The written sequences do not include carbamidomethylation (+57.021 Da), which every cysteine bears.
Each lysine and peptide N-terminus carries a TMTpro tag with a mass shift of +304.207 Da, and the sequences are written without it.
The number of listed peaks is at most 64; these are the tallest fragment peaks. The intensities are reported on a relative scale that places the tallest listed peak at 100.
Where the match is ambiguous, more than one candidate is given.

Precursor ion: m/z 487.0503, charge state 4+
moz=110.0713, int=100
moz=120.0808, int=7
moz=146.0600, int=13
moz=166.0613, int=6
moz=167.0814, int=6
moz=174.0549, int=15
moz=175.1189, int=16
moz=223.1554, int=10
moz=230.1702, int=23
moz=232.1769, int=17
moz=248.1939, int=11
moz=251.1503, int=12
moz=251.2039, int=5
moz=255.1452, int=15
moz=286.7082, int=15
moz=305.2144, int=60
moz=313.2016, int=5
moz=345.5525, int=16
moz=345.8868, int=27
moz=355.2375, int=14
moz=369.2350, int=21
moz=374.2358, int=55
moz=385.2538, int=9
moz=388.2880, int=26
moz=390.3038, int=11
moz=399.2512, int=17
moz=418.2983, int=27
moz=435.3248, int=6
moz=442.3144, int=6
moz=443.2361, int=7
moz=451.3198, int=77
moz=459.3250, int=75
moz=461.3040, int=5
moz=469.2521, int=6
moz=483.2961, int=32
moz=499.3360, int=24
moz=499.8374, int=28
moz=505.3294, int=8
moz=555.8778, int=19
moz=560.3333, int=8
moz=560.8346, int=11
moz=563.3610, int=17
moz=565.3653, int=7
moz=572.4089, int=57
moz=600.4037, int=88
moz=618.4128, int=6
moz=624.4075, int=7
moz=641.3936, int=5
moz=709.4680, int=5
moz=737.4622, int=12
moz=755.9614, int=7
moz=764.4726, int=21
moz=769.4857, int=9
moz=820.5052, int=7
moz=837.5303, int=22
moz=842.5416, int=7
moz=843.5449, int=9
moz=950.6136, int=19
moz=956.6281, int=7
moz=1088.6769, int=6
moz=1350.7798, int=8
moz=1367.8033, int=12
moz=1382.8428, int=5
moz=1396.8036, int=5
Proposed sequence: LS[Phospho]IHINKK - secure, 99%
Chemical formula: C67[13C]21H153N16[15N]6O23P
Mass error: -1.1 ppm
Explained intensity: 39%
Bond coverage: 6 of 7
Protein match: Metabotropic glutamate receptor 5 (GRM5, P41594)
Protein positions: 933-940
Peak assignments: imm(H) (110.0713) | tag ion (305.2144) | b_4-H3PO4++ (369.2350) | a_1+ (390.3038) | b_1+ (418.2983) | y_2++ (442.3144) | y_1+ (451.3198) | y_3++ (499.3360) | y_3++ 13C (499.8374) | y_4++ (555.8778) | b_3-H3PO4+ (600.4037) | y_5++ (624.4075) | b_4-H3PO4+ (737.4622)

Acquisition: organism=Homo sapiens. The sample: material: cortical organoids. The peptides result from digestion with trypsin. Fragmentation by HCD; spectra measured on Orbitrap Fusion Lumos.